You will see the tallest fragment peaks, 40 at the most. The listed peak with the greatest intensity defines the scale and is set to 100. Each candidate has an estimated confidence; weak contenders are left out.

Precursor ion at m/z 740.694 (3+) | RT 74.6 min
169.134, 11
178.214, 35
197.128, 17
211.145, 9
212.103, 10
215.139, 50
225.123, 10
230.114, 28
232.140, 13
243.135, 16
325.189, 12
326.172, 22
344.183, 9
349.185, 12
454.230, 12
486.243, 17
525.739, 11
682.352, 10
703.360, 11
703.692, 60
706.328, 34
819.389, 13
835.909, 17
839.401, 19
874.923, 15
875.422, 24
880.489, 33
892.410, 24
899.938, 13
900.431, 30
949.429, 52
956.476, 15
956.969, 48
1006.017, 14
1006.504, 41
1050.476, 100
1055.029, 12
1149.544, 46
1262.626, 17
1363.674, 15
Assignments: {"349.185": "y3 +SSR", "486.243": "y4 +H", "706.328": "y6 +GY", "892.410": "y7 +W", "949.429": "y8 +G", "1050.476": "y9 +T", "525.739": "y9++", "1149.544": "y10 +V", "1262.626": "y11 +L", "1363.674": "y12 +T", "682.352": "y12++", "839.401": "y15++ +GQE", "874.923": "y16++ +A", "243.135": "b2 +EL", "344.183": "b3 +T", "225.123": "b2-H2O", "326.172": "b3-H2O", "454.230": "b4-H2O", "215.139": "a2", "212.103": "internal TQ-H2O", "230.114": "internal TQ", "875.422": "y16++ 13C"}
Best hit: ELTQAGQETLVTGWGYHSSR (confidence 99%)
PTMs: none; Formula: C96H146N28O33; Theoretical neutral mass: 2219.0607 Da; Explained intensity: 58%; Precursor neutral mass: 2219.060 Da; Order taken from the database: E1-L2, G6-E8, G15-Y16, S18-R20

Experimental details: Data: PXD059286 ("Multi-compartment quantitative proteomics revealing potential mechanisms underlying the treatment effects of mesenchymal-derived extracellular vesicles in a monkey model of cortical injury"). The sample was obtained from Macaca mulatta. Sample details: material: depleted plasma; health: cortical injury of primary motor cortex; time: 14 days after injury (before second infusion). Peptides were produced with trypsin as the protease. Which instrument and fragmentation? Orbitrap Fusion Lumos and HCD.